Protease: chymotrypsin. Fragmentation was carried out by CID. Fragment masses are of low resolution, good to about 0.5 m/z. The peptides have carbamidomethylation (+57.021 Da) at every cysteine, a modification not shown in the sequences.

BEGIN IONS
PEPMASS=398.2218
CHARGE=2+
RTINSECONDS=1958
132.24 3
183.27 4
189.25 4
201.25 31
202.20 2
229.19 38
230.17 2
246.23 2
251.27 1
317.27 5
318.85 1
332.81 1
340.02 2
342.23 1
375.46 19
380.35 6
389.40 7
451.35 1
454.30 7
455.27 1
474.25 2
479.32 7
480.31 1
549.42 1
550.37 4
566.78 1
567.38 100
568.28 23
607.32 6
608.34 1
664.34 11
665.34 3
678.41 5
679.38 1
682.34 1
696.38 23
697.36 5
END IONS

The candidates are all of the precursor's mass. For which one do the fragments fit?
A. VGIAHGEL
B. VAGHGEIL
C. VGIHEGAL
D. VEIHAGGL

Candidate D: VEIHAGGL. Counting the matched b and y ions gives 5 for A, 6 for B, 5 for C and 14 for D.

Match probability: 99%
Explained peaks: 132.24 = y1; 189.25 = y2; 201.25 = a2; 229.19 = b2; 246.23 = y3; 317.27 = y4; 389.40 = prec-18^2; 454.30 = y5; 455.27 = y5 13C; 479.32 = b4; 480.31 = b4 13C; 550.37 = b5; 567.38 = y6; 568.28 = y6 13C; 607.32 = b6; 608.34 = b6 13C; 664.34 = b7; 665.34 = b7 13C; 678.41 = y7-18; 679.38 = y7-18 13C; 696.38 = y7; 697.36 = y7 13C